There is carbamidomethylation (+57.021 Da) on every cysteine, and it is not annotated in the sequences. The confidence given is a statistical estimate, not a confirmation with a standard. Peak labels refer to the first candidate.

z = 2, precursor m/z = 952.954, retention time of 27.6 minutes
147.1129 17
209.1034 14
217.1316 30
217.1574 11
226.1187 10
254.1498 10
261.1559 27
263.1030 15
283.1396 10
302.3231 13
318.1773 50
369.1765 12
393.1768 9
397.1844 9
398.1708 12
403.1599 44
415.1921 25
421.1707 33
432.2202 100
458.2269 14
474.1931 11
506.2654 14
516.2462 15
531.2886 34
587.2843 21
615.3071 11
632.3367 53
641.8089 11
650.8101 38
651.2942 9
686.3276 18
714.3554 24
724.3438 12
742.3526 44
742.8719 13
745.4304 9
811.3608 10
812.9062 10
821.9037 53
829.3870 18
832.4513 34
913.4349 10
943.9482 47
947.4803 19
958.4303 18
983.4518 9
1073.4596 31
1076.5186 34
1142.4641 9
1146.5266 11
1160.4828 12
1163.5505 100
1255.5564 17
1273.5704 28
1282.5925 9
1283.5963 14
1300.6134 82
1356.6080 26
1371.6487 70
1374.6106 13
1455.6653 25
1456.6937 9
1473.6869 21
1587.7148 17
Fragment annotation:
* 147.11 = y1
* 261.16 = y2
* 318.18 = y3
* 432.22 = y4
* 531.29 = y5
* 632.34 = y6
* 832.45 = y8
* 947.48 = y9
* 1076.52 = y10
* 1163.55 = y11
* 1300.61 = y12
* 650.81 = y12^2+
* 1371.65 = y13
* 686.33 = y13^2+
* 742.87 = y14^2+
* 821.90 = y16^2+
* 263.10 = b2
* 421.17 = b4
* 742.35 = b7
* 829.39 = b8
* 958.43 = b9
* 1073.46 = b10
* 1160.48 = b11
* 1273.57 = b12
* 1374.61 = b13
* 1473.69 = b14
* 415.19 = y4-17
* 615.31 = y6-17
* 1146.53 = y11-17
* 1282.59 = y12-18
* 1283.60 = y12-17
* 641.81 = y12-18^2+
* 812.91 = y16-18^2+
* 403.16 = b4-18
* 516.25 = b5-18
* 587.28 = b6-18
* 724.34 = b7-18
* 1255.56 = b12-18
* 1356.61 = b13-18
* 1455.67 = b14-18
* 393.18 = a4
* 714.36 = a7
* 943.95 = prec-18^2+
* 209.10 = internal AH
Putative peptide: FDGTIAHSEDSITVNGNK
Chance of being right: 99%
Chemical formula: C80H125N23O31
Theoretical neutral mass: 1903.8912 Da
Order not shown by the fragments: F1-D2, G3-T4

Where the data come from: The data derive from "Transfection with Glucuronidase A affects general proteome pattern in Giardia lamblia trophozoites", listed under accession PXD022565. Organism(s): Giardia duodenalis assemblage B. Sample conditions: strain: WBC6; material: trophozoites; genotype: wild type (untransfected); medium: modified TYI-S-33. The digesting enzyme was trypsin. MS/MS on Q Exactive HF, fragmentation by HCD.